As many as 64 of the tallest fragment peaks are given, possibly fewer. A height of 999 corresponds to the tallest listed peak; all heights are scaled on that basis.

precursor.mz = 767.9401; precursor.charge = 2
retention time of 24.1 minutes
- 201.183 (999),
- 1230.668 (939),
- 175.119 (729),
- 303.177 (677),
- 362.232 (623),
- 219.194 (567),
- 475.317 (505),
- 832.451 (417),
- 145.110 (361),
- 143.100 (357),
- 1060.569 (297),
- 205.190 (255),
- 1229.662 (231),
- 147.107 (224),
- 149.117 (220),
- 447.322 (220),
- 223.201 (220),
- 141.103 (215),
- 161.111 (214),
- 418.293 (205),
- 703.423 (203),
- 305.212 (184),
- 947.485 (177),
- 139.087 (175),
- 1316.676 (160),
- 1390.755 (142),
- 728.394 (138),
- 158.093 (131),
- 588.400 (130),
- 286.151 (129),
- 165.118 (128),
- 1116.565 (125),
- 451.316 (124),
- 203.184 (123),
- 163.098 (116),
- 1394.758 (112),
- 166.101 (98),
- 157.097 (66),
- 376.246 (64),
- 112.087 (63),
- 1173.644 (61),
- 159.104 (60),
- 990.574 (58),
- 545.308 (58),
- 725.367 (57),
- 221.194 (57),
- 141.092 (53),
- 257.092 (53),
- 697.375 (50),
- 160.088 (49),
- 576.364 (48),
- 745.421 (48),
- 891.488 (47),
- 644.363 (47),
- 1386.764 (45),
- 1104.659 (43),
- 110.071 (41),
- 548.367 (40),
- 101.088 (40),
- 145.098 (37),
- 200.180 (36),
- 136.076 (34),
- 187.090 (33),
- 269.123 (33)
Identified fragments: {"175.12": "y1+ +R", "303.18": "y2+ +Q", "545.31": "y4+ +IE", "644.36": "y5+ +V", "745.42": "y6+ +T", "832.45": "y7+ +S", "947.49": "y8+ +D", "1060.57": "y9+ +I", "1173.64": "y10+ +I", "362.23": "b1+ +[iTRAQ8plex]-G", "475.32": "b2+ +I", "588.40": "b3+ +I", "703.42": "b4+ +D", "990.57": "b7+ +STV", "158.09": "y1-NH3+", "286.15": "y2-NH3+", "728.39": "y6-NH3+", "447.32": "a2+", "112.09": "imm R-NH3", "305.21": "intact tag"}
Rank 1: [iTRAQ8plex]-GIIDSTVIEQR 99%
Modified residues: an iTRAQ 8-plex tag on the N-terminus
Mass error: -0.8 ppm

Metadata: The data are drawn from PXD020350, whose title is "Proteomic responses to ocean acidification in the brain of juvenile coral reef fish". Sample source (organism): Acanthochromis polyacanthus. Sample details: material: whole brain; time: juvenile, 5 weeks old; extract: protein, tryptic peptides, SCX fractionated; mixed channels: control and elevated CO2 (short-term, long-term, inter-generational) for sensitive and tolerant parental phenotypes. The peptides result from digestion with trypsin. Acquisition was done on Q Exactive HF.